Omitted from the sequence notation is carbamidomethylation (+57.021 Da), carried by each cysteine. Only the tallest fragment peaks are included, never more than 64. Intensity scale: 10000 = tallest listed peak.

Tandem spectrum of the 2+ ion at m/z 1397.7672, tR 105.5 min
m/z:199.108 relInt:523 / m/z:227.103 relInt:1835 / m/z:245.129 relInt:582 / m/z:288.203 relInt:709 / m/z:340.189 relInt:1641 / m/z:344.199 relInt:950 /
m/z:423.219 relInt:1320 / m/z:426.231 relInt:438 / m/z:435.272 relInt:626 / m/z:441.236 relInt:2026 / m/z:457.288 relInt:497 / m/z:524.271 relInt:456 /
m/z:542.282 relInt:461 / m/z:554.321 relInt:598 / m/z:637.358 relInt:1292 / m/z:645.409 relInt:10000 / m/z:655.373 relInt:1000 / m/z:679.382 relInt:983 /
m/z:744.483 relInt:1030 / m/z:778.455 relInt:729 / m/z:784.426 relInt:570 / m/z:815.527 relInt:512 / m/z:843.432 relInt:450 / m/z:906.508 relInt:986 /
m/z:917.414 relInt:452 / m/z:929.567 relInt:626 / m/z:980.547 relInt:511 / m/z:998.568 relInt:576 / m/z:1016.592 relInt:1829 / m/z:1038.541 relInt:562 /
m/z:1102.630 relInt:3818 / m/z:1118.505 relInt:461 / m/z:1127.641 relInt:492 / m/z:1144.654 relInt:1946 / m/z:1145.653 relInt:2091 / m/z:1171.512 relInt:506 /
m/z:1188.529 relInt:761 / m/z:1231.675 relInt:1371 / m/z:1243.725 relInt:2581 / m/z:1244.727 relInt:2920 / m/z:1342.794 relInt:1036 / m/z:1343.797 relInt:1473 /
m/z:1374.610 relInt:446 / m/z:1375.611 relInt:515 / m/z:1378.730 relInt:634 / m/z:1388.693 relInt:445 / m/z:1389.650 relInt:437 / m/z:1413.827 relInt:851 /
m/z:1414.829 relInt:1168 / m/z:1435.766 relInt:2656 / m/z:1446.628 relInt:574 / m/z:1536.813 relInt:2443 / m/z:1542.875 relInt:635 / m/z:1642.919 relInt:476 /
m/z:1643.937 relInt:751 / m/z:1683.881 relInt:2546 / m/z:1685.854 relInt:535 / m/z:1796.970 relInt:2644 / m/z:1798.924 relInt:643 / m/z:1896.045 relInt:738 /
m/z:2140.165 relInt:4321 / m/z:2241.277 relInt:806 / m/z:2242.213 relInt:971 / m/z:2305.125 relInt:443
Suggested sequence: LTPELTPFVLFTGFEPVQVQQYIK
Match confidence: confident
Next best: -
Calculated monoisotopic mass: 2793.4993 Da; Error: +7.3 ppm; From protein: PAX-interacting protein 1 (PAXIP1, Q6ZW49); Precursor neutral mass: 2793.520 Da; Residues the ladder does not order: L1-E4, P7-F8, P16-V17, Q20-K24
Identified fragments: 679.382 (y5), 778.455 (y6), 906.508 (y7), 1102.630 (y9), 1231.675 (y10), 1378.730 (y11), 1435.766 (y12), 1536.813 (y13), 1683.881 (y14), 1796.970 (y15), 1896.045 (y16), 2140.165 (y18), 441.236 (b4), 554.321 (b5), 655.373 (b6), 998.568 (b9), 637.358 (b6-18), 980.547 (b9-18), 340.189 (int. PEL), 344.199 (int. PFV)

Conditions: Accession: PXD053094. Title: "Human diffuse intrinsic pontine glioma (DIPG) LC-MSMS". Sample source (organism): Homo sapiens. Whole-cell lysates of DIPG cells immunoprecipitated with anti-Flag affinity gel, eluates run on SDS-PAGE, Coomassie-stained bands excised, in-gel digested and analysed by LC-MS/MS on a Q Exactive HF; database search against human UniProt at 1% FDR. Experimental condition: material: anti-Flag immunoprecipitate from whole-cell lysate; extract: Flag affinity pull-down, SDS-PAGE gel bands. The peptides come from proteins digested with trypsin. Run on Q Exactive HF, fragmented with HCD.